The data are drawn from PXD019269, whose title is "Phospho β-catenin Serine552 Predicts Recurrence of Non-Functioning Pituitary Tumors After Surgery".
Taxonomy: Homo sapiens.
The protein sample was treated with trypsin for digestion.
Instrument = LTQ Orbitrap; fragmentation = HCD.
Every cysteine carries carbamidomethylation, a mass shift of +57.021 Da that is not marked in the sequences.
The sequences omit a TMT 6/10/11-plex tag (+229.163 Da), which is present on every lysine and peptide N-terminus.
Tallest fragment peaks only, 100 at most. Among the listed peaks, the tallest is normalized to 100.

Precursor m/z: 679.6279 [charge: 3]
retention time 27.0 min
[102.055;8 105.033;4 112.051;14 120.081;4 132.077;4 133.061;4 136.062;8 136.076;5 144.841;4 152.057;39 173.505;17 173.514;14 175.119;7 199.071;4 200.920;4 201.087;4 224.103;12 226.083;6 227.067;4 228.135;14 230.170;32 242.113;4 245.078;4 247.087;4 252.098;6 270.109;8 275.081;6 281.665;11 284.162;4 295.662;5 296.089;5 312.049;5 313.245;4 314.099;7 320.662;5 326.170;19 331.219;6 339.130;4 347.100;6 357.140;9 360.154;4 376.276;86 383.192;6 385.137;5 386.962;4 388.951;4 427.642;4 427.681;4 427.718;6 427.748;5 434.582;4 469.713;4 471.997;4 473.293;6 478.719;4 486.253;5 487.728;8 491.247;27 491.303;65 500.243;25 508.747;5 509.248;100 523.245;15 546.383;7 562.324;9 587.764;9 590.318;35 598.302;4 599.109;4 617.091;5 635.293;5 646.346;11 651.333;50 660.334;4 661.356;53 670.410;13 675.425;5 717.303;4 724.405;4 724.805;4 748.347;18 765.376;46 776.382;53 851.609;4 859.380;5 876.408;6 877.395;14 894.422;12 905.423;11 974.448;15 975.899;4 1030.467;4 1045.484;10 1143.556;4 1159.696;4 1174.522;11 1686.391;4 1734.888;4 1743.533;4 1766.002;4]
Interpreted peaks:
ion	m/z
y1	376.276
y2	491.303
b5	776.382
b4	661.356
y3	651.333
y4	765.376
b3	590.318
tag ion	230.170
b2	491.247
y3++	326.170
y4-NH3	748.347
b7-H3PO4	974.448
y5-NH3	877.395
y5	894.422
b6	905.423
b9-H3PO4	1174.522
b8-H3PO4	1045.484
a3	562.324
imm. E	102.055
internal-NC	275.081
y2-H2O	473.293
y4++	383.192
y5-H2O	876.408
b1	331.219
internal-DE-H2O	227.067
internal-AE	201.087
internal-DE	245.078
internal-NC-CO	247.087
Peptide: TCVADES(ph)AENCDK
Conf.: 99%
Modified residues: phosphorylation on S7 | Elemental formula: C72[13C]8H132N19[15N]2O34PS2 | Calculated monoisotopic mass: 2035.8634 Da | Matched intensity: 52% | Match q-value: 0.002 | Precursor neutral mass: 2035.862 Da | Order taken from the database: S7-A8